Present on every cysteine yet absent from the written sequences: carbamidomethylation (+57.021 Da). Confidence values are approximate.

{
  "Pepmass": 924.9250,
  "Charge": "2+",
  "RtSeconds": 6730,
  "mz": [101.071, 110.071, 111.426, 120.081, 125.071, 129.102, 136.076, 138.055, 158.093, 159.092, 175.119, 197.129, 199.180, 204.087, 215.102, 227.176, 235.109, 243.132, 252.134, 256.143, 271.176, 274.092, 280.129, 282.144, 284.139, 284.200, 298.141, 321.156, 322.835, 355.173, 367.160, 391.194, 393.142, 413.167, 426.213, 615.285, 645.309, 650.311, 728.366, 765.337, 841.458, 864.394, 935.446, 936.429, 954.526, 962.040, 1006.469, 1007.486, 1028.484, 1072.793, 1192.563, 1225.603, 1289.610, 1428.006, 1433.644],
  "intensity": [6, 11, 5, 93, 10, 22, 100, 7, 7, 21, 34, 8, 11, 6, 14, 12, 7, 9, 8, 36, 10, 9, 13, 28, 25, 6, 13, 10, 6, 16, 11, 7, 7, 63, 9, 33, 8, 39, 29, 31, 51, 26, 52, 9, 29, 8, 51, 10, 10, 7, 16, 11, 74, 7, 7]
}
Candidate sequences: {"[-17.0265]-QSVDFPWAAVDNMMVR": 0.99}
Chemical formula: C82H121N21O24S2
Theoretical neutral mass: 1847.8335 Da
Error: +1.1 ppm
Explained intensity: 52%
Precursor neutral mass: 1847.835 Da
Fragment assignments: 101.071 (Imm-Q); 120.081 (Imm-F); 158.093 (y1-NH3); 159.092 (Imm-W); 175.119 (y1); 215.102 (internal-VD); 256.143 (internal-PW-CO); 280.129 (b3-H2O); 284.139 (internal-PW); 298.141 (b3); 413.167 (b4); 426.213 (internal-PWAA); 645.309 (y11++); 650.311 (y5); 765.337 (y6); 935.446 (y8); 1006.469 (y9); 1192.563 (y10); 1289.610 (y11)

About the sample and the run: The sample comes from Homo sapiens. How were the ions fragmented? By HCD.